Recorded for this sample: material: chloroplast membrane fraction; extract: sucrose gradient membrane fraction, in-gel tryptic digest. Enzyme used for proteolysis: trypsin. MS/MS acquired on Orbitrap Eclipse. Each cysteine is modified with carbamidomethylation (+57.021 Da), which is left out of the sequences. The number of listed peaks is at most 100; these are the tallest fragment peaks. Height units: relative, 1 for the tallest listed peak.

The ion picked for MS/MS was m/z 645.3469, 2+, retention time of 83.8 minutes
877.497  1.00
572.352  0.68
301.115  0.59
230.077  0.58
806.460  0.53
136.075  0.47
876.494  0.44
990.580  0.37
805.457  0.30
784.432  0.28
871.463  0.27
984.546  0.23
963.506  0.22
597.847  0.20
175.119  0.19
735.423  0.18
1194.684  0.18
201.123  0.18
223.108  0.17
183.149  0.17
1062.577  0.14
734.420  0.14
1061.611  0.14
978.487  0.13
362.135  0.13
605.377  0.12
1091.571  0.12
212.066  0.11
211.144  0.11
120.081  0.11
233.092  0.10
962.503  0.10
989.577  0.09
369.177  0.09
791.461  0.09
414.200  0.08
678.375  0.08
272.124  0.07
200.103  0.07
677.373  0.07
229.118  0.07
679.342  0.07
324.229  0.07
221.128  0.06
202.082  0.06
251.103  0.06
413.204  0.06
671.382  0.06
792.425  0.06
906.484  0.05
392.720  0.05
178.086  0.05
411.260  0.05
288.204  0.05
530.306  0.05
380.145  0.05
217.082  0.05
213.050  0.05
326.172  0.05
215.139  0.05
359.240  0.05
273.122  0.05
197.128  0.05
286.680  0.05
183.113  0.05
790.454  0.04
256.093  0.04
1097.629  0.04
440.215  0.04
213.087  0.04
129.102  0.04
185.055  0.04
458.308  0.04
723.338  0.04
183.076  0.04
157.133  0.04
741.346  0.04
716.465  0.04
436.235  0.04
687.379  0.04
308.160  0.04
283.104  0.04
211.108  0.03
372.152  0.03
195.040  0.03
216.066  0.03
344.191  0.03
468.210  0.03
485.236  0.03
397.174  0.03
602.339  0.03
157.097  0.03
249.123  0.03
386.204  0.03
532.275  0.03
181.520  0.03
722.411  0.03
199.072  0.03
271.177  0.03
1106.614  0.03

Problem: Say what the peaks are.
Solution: 301.115 b3+; 230.077 b2+; 876.494 y8+; 805.457 y7+; 175.119 y1+; 734.420 y6+; 605.377 y5+; 212.066 b2-H2O+; 120.081 immonium F; 989.577 y9+; 414.200 b4+; 272.124 internal AAE; 202.082 a2+; 288.204 y2+; 213.050 b2-NH3+; 359.240 y3+; 273.122 a3+; 458.308 y4+; 283.104 b3-H2O+; 468.210 b5-NH3+; 485.236 b5+; 397.174 b4-NH3+; 386.204 a4+; 271.177 y2-NH3+

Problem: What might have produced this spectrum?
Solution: DNALAAEFVAIR, almost certain
Probable second peptide in the scan: YSEITFPILSPDPATKR, 3+, precursor 645.68. Ions: 251.103 b2+; 380.145 b3+; 572.352 y5+; 687.379 y6+; 741.346 b6+; 784.432 y7+; 871.463 y8+; 984.546 y9+; 1097.629 y10+; 1194.684 y11+